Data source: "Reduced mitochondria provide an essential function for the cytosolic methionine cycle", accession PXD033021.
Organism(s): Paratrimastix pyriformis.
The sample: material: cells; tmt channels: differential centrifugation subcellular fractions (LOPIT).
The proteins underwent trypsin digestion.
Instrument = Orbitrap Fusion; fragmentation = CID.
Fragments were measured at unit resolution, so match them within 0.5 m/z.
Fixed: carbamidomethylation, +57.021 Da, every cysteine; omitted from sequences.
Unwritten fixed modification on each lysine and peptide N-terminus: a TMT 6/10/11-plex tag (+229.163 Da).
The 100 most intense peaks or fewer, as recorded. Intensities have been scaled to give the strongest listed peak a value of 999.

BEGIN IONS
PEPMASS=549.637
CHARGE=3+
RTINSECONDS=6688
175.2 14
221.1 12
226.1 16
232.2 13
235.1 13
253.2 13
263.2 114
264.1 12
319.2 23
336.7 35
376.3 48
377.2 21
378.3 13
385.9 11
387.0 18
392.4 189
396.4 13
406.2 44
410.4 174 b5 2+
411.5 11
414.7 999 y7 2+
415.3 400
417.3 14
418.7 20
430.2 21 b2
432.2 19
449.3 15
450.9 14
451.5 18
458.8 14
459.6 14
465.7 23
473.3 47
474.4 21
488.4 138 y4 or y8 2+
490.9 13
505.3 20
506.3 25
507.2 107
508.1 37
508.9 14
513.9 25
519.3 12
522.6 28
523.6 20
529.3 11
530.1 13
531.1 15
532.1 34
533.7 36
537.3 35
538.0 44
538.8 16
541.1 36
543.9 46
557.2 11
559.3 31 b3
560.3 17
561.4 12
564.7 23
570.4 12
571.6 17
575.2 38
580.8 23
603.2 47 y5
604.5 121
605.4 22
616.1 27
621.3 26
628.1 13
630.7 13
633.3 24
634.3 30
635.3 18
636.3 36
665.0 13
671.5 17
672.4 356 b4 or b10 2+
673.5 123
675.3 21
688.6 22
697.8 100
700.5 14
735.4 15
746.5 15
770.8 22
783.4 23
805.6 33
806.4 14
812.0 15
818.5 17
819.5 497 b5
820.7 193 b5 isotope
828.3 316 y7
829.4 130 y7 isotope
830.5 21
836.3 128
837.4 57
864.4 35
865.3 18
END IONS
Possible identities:
1) TVELFPQDAIER	99%
Formula: C71[13C]4H120N17[15N]O23
Bond coverage: 4 of 11
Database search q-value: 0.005
Protein: Alanine transaminase (PAPYR_3344, A0ABQ8UMD4)
Measured neutral mass: 1645.889 Da